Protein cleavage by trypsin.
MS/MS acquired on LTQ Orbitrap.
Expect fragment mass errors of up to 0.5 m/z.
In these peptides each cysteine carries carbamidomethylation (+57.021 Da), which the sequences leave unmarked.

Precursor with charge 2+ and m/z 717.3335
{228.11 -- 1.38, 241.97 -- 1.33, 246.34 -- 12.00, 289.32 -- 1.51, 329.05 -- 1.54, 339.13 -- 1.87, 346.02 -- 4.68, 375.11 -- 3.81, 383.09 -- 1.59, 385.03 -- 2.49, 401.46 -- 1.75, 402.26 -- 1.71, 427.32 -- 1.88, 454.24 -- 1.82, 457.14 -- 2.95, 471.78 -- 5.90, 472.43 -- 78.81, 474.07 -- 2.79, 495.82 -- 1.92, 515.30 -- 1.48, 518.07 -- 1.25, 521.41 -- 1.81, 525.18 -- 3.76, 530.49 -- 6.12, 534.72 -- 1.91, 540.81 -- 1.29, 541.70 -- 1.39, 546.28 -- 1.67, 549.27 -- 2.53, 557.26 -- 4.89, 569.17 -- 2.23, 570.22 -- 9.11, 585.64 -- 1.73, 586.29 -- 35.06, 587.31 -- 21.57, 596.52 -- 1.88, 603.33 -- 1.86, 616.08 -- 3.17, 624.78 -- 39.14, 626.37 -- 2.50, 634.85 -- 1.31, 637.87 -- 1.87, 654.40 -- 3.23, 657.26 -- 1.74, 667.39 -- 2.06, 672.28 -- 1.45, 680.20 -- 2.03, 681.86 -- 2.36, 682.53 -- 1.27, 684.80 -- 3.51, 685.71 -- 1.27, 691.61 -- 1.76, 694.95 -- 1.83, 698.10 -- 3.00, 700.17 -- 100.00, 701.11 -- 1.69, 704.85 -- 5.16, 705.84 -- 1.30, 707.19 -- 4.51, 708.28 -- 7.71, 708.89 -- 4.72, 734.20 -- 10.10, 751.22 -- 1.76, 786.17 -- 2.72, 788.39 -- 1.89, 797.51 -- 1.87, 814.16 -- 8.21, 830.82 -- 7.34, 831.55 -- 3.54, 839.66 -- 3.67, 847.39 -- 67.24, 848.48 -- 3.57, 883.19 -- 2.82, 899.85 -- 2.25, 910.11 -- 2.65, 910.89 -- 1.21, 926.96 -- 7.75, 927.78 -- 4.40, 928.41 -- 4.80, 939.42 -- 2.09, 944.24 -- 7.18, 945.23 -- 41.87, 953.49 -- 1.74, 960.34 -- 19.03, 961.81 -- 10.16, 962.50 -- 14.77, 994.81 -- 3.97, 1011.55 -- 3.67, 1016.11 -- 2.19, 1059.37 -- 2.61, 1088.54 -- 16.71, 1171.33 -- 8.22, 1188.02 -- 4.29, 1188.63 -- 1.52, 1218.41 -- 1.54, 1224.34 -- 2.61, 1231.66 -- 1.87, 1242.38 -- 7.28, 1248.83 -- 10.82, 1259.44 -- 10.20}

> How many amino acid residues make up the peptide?
Residues: 12.

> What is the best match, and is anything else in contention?
1. GQCQLFNNPEAR (near certain)

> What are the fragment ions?
246.34: y2
346.02: b3
375.11: y3
457.14: b4-NH3
472.43: y4
474.07: b4
570.22: b5-NH3
586.29: y5
624.78: y10^2
700.17: y6
701.11: y6 13C
708.28: prec-H2O^2
734.20: b6
847.39: y7
960.34: y8
962.50: b8
1059.37: b9
1088.54: y9
1171.33: b10-NH3
1242.38: b11-NH3
1248.83: y10
1259.44: b11

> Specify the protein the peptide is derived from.
Homoserine dehydrogenase (Os12g0125400, B9GBM4), residues 88 to 99.

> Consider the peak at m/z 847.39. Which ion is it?
m/z 847.39 represents y7, namely the last 7 residues (FNNPEAR), charge 1+.